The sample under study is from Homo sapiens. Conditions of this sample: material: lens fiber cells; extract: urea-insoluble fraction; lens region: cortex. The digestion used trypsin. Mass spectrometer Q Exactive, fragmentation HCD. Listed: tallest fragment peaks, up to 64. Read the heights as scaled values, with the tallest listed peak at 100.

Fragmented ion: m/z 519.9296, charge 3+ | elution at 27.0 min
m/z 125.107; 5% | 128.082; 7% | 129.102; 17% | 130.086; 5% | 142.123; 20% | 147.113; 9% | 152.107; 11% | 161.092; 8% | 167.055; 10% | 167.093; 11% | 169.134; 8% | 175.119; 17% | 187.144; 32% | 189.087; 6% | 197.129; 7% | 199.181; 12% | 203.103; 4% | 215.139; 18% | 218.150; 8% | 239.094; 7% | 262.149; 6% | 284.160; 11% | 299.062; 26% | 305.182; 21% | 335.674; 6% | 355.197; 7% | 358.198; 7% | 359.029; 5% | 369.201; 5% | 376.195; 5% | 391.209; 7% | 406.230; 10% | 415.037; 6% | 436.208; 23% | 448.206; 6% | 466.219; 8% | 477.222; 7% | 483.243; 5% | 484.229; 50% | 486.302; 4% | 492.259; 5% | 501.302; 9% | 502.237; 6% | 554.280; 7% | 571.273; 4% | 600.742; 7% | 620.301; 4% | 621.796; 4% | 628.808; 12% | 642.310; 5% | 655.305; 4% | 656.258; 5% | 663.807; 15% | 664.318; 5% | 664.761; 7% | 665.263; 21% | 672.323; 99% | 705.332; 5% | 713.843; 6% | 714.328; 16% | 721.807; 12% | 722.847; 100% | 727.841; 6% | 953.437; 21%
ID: LTSFRPAAC(+57.02)ANH(+57.02)R 90%
Calculated monoisotopic mass: 1556.7630 Da
Mass error: +2.5 ppm
Matched intensity: 50%
Cleavages seen: 8 of 12
Protein: Beta-crystallin A4 (CRYBA4, P53673)
Species: Homo sapiens
Measured neutral mass: 1556.767 Da
Residues the ladder does not order: F4-R5, P6-C9
Annotation: 161.092: int. TS-CO; 175.119: y1; 187.144: a2; 189.087: int. TS; 197.129: b2-H2O; 215.139: b2; 284.160: b3-H2O; 369.201: y2; 391.209: int. SFR; 466.219: y3-NH3; 477.222: y8++; 483.243: y3; 492.259: int. TSFR; 554.280: y4; 628.808: y10++; 663.807: y11-NH3++; 672.323: y11++; 713.843: y12-H2O++; 714.328: y12-NH3++; 722.847: y12++; 953.437: y8